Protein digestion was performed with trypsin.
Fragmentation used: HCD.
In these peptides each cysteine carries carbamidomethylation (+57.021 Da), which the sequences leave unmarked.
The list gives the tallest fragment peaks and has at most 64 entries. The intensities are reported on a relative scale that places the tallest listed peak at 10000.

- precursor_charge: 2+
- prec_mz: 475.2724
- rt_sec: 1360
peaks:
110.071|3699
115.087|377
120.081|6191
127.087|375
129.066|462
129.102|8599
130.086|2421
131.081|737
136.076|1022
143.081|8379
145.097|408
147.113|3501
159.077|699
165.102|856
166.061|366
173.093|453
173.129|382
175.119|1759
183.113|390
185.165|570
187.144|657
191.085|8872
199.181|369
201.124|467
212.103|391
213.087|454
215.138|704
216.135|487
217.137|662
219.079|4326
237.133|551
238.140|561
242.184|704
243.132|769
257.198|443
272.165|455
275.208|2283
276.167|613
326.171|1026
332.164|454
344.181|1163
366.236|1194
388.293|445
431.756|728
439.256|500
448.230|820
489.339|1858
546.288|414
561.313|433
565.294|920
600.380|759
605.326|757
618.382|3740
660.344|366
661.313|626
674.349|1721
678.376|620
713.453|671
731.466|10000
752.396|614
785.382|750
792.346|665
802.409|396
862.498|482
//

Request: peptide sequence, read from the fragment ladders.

Converting the precursor at m/z 475.2724 (2+) to neutral mass gives 948.530 Da.

Reading from the C-terminal end, the y series starts at water plus a proton (19.018):
y1 147.113: +128.095 = K
y2 275.208: +128.095 = K
y3 388.293: +113.085 = L/I
y4 489.339: +101.046 = T
y5 618.382: +129.043 = E
y6 731.466: +113.084 = L/I
y7 862.498: +131.032 = M
The whole peptide (MH+) lies 87.04 above the last y ion, matching S

Starting from a proton (1.007), the b series reads from the N-terminus:
b2 219.079: +218.072 = a gap, perhaps A + M(+15.99), or M + S
b3 332.164: +113.085 = L/I

The matched peptide reads SMLETIKK and has a calculated mass of 948.531 Da. The masses do not tell L from I, so that choice is not read from the ladders.

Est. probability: 99%
Matched peaks:
y1-H2O: 129.102
y1-NH3: 130.086
y1: 147.113
int. TI-CO: 187.144
a2: 191.085
int. TI: 215.138
b2: 219.079
int. IK: 242.184
int. LE: 243.132
y2-H2O: 257.198
y2: 275.208
int. LET-H2O: 326.171
b3: 332.164
int. LET: 344.181
y6^2: 366.236
y3: 388.293
y7^2: 431.756
y4: 489.339
y5: 618.382
y6-H2O: 713.453
y6: 731.466
y7: 862.498